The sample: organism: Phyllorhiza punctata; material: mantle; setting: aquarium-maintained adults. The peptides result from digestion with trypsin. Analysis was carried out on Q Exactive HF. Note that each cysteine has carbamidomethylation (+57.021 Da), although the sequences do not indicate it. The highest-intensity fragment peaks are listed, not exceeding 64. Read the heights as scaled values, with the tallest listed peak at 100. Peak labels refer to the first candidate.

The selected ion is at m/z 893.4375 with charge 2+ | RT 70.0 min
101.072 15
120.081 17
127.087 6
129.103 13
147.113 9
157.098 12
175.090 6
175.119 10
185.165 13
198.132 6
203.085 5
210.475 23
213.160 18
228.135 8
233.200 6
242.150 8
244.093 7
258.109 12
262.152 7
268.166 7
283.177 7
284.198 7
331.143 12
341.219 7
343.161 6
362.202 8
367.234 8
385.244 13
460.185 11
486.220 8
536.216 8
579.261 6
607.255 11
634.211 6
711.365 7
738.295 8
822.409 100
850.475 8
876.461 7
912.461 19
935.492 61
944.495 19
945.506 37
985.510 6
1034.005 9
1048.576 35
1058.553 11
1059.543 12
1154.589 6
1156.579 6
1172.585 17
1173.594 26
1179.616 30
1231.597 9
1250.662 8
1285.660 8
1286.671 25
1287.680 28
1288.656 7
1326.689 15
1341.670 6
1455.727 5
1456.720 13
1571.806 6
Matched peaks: 175.119 y1 +R, 822.409 y8, 935.492 y9 +L, 1048.576 y10 +I, 1179.616 y11 +M, 1326.689 y12 +F, 1455.727 y13 +E, 203.085 b2 +AM, 331.143 b3 +Q, 460.185 b4 +E, 607.255 b5 +F, 738.295 b6 +M, 175.090 a2, 579.261 a5, 536.216 internal MQEF, 101.072 immonium Q, 120.081 immonium F
Proposed sequence: AMQEFMILPTGASSFR
How sure: 0.99
Alternative assignments: none close
Modified residues: none
Chemical formula: C79H124N20O23S2
Monoisotopic mass: 1784.8590 Da
Mass error: +0.8 ppm
Intensity explained: 41%
Cleavages seen: 8 of 15
Observed mass: 1784.860 Da
Peptide ends: one end was not made by the enzyme
Order not fixed by the main ion series: A1-M2, P9-F15